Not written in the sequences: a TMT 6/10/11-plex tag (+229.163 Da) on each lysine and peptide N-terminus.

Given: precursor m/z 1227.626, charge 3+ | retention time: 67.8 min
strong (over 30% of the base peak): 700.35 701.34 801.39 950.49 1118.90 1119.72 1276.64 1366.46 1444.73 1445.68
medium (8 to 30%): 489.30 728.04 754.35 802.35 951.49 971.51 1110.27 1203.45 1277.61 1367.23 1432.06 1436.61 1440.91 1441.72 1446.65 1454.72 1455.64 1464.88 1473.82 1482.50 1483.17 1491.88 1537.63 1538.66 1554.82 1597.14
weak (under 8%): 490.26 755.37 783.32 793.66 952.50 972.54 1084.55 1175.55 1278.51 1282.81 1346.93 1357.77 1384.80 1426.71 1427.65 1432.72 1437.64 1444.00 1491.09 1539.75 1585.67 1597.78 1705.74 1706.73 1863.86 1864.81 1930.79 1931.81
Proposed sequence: GAMPPAPVPAGTPAPPGPATMMPDGTLGLTPPTTER
Estimated probability: 0.90
Molecular formula: C159[13C]4H263N40[15N]O49S3
Monoisotopic mass: 3679.8615 Da
Bonds covered: 14 of 35
Source protein: Non-POU domain-containing octamer-binding protein (NONO, Q15233)
Species: Homo sapiens
Residues the ladder does not order: G1-M3, P4-A6, P7-V8, P9-G11, P13-A14, P15-A19, T20-M21, D24-T26, G28-L29, P31-R36
Assigned peaks:
ion	m/z
b3	489.30
b3 M+1	490.26
y6	700.35
y6 M+1	701.34
y14 2+	728.04
b6	754.35
y7-H2O	783.32
y15 2+	793.66
y7	801.39
y7 M+1	802.35
b8	950.49
b8 M+1	951.49
y9	971.51
y9 M+1	972.54
y10	1084.55
y22-H2O 2+	1110.27
y22 2+	1118.90
b11	1175.55
y24 2+	1203.45
b12	1276.64
b12 M+1	1277.61
y13	1357.77
y28 2+	1366.46
b14-H2O	1426.71
b14-H2O M+1	1427.65
b29 2+	1440.91
b14	1444.73
b14 M+1	1445.68
y14	1454.72
y14 M+1	1455.64
b30-H2O 2+	1482.50
y15	1585.67
y33 2+	1597.14
b19	1863.86
b19 M+1	1864.81

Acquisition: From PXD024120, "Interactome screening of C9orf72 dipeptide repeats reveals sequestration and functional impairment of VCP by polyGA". Taxonomy: Homo sapiens. Experimental condition: strain: HEK293T; material: cells; extract: streptavidin pull-down of biotinylated proteins; mixed conditions: BioID2 alone, BioID2-polyGP, -polyGA, -polyPA, -polyGR, -polyPR, pools. Digestion enzyme: trypsin. Mass spectrometer: Orbitrap Fusion Lumos. Fragmentation method: CID. Fragments were measured at unit resolution, so match them within 0.5 m/z.